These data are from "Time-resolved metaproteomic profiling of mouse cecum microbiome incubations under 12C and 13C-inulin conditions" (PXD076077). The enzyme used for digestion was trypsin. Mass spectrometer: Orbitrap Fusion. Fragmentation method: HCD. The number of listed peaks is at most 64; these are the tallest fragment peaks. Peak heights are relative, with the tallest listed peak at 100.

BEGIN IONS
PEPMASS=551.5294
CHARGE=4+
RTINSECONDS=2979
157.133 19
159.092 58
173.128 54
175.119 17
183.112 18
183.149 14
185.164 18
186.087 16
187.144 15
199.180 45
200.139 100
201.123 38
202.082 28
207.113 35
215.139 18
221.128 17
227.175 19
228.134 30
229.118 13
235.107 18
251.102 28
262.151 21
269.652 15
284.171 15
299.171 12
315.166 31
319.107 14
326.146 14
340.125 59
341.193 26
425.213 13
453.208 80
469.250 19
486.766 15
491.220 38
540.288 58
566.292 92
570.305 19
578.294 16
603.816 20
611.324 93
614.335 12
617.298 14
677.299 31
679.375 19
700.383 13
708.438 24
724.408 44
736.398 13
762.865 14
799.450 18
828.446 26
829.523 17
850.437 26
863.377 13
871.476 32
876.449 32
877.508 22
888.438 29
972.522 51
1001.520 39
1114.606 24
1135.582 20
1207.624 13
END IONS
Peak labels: {"y2 +HK": 284.171, "y3 +G": 341.193, "y4 +Q": 469.250, "y5 +A": 540.288, "y6 +A": 611.324, "y7 +L": 724.408, "y8 +F": 871.476, "y9 +T": 972.522, "y9++": 486.766, "y10 +Y": 1135.582, "y11++ +A": 603.816, "y15++": 762.865, "b3 +SDH": 340.125, "b4 +I": 453.208, "b5 +L": 566.292, "b6 +I": 679.375, "b7 +G": 736.398, "b9 +GG": 850.437, "a4": 425.213, "int. IGG": 228.134, "int. GGGM[+15.9949]": 319.107}
ID: SDHILIGGGM[+15.9949]AYTFLAAQGHK
Match confidence: 99%
Calculated monoisotopic mass: 2202.0892 Da; Mass error: -0.3 ppm; Matched intensity: 41%; Cleavages seen: 16 of 20